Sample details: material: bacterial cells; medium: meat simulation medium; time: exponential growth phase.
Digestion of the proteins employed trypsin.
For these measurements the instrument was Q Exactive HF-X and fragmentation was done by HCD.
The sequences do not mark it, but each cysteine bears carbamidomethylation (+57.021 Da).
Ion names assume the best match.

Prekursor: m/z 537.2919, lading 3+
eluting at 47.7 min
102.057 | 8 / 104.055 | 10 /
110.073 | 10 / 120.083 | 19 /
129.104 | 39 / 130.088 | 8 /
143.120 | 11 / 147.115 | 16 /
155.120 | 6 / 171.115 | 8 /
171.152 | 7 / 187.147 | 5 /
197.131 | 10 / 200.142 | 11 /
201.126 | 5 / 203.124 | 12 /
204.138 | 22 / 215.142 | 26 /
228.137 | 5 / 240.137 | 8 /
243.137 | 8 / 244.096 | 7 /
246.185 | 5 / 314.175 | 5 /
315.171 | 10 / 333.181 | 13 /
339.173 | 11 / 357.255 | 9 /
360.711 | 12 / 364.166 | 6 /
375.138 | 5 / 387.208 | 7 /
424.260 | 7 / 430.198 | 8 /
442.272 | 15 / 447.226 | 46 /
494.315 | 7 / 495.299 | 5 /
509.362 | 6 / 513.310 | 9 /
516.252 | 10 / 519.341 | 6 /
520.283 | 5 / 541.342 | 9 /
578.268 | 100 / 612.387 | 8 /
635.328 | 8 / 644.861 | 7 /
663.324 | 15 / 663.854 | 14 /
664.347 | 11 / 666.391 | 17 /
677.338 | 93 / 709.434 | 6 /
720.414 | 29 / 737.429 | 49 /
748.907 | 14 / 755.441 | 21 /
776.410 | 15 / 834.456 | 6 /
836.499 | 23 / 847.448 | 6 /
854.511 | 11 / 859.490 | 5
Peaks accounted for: 102.057 [imm(E)], 110.073 [imm(H)], 120.083 [imm(F)], 129.104 [y1-H2O], 130.088 [y1-NH3], 147.115 [y1], 240.137 [b2], 357.255 [y3], 360.711 [y6++], 364.166 [int. PEH], 494.315 [y4], 516.252 [b4], 635.328 [a5], 663.324 [b5], 720.414 [y6], 776.410 [b6], 834.456 [y7]
First choice: (pyro)-QKEFFLNPEHPIK
Conf.: moderate
Lower-ranked matches: (pyro)-QKEFFINPEHPIK [very weak]
Leucine and isoleucine cannot be told apart here.
Precursor neutral mass: 1608.854 Da